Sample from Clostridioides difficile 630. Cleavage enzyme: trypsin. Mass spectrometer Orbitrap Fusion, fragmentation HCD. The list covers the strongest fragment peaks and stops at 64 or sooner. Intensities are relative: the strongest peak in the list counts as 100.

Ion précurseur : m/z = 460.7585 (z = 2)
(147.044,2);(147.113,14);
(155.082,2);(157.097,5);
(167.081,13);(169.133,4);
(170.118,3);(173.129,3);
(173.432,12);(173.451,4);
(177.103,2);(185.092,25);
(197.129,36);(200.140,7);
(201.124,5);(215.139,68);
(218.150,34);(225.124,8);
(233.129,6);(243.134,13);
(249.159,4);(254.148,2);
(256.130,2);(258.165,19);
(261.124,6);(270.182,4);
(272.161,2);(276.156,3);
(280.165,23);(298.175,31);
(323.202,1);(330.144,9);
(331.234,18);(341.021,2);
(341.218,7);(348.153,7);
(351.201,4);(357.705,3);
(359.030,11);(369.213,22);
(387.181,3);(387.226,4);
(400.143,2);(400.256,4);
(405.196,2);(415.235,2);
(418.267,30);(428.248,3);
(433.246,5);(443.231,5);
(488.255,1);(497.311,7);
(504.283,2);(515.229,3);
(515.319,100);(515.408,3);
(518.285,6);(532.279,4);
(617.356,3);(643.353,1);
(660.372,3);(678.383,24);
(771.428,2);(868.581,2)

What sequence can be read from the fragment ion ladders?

The precursor at m/z 460.7585, charge 2+, has a neutral mass of 919.502 Da.

Starting from water plus a proton (19.018), the y series reads from the C-terminus:
y1 147.113: +128.095 = K
y2 218.150: +71.037 = A
y3 331.234: +113.084 = L/I
y4 418.267: +87.033 = S
y5 515.319: +97.052 = P
y6 678.383: +163.064 = Y
The last y ion falls 242.13 short of MH+, which corresponds to tentatively E + L/I, or K + N, order unknown

Combined: (242.13 Da)YPSLAK. These steps give only the mass of each gap. I and L are not distinguished.

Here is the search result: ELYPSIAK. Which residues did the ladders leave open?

EL accounts for the 242.13 gap (calc. 242.127).
Its calculated mass is 919.501 Da, and the precursor gives 919.502.

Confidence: very high
Fragment annotation:
147.113,y1
218.150,y2
331.234,y3
418.267,y4
515.319,y5
258.165,y5²⁺
678.383,y6
243.134,b2
200.140,y2-H2O
201.124,y2-NH3
400.256,y4-H2O
497.311,y5-H2O
249.159,y5-H2O²⁺
660.372,y6-H2O
225.124,b2-H2O
215.139,a2
157.097,internal PS-CO
167.081,internal PS-H2O
185.092,internal PS
233.129,internal YP-CO
254.148,internal SIA-H2O
261.124,internal YP
272.161,internal SIA
280.165,internal PSI-H2O
298.175,internal PSI
330.144,internal YPS-H2O
348.153,internal YPS
369.213,internal PSIA